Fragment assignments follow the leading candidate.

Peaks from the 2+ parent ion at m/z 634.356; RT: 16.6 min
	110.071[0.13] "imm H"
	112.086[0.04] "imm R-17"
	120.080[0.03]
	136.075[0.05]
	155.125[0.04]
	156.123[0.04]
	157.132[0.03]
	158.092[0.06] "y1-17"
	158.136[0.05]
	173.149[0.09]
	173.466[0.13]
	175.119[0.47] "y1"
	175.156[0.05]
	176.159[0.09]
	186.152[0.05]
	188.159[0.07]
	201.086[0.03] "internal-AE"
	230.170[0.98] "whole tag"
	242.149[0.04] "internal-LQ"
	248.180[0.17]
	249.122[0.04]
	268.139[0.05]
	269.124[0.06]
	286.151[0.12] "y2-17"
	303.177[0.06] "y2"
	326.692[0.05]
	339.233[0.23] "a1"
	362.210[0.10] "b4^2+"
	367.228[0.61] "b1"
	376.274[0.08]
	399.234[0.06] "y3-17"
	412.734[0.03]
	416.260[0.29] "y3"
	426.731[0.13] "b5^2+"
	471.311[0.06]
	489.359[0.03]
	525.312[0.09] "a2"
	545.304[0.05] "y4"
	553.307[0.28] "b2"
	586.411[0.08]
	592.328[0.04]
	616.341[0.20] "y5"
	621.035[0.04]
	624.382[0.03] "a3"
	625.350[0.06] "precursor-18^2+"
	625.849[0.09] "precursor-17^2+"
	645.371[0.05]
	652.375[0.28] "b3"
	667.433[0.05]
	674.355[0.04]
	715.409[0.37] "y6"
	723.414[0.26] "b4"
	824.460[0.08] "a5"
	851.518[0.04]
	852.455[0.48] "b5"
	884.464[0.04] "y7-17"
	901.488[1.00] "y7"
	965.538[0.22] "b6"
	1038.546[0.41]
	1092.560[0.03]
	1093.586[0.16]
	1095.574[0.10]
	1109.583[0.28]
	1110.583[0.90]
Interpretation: (tmt)-HWVAELQR 0.99
Formula: C55[13C]4H91N16[15N]O14 | Intensity explained: 66% | Backbone bonds with an ion: 7 of 7 | Protein: Vacuolar protein sorting-associated protein 21-like protein (CTHT_0070620, G0SHN0) | Protein positions: 105-112 | Neutral mass: 1266.697 Da | Residues the ladder does not order: none

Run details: The sample was taken from Thermochaetoides thermophila. The sample: strain: CGMCC 3.17990; material: mycelium; medium: CCM medium; time: 3 days growth; temperature: 30, 50 and 55 °C mixed in one TMT set; fraction: 13. Enzyme used for proteolysis: trypsin. Mass spectrometer Q Exactive Plus, fragmentation HCD.